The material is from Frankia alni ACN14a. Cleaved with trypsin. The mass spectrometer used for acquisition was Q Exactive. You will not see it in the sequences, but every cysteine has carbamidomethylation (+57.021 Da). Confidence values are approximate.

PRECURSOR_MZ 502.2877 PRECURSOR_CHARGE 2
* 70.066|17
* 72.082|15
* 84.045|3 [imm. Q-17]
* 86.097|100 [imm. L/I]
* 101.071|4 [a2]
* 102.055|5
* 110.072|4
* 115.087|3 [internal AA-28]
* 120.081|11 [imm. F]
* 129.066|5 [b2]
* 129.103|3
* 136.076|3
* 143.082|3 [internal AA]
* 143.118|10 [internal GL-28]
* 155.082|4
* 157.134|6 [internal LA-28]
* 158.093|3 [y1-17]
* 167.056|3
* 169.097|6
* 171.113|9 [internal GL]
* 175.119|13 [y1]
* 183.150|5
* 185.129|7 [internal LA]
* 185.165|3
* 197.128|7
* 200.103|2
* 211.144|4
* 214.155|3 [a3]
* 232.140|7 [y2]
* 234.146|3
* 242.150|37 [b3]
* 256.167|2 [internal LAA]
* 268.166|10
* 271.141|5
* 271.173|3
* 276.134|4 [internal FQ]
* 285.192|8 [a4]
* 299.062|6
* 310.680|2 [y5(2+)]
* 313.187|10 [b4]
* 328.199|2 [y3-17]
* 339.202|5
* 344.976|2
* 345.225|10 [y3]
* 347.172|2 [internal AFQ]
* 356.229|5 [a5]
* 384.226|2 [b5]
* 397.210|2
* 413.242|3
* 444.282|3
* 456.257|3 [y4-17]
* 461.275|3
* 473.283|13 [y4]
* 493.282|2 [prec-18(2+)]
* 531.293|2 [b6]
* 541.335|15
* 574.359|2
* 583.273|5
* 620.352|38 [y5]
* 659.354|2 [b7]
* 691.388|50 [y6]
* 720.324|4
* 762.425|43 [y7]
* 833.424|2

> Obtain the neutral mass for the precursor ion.
1002.561 Da, the result of (m/z minus 1.00728) times 2.

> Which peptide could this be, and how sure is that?
AGLAAFQLGR (very high)

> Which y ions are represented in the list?
y1, y2, y3, y4, y5, y6 and y7.

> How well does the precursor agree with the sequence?
The calculated value is m/z 502.2878, and the resulting error is -0.2 ppm.

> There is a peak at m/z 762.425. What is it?
m/z 762.425 = y7; the last 7 residues (AAFQLGR), charge 1+.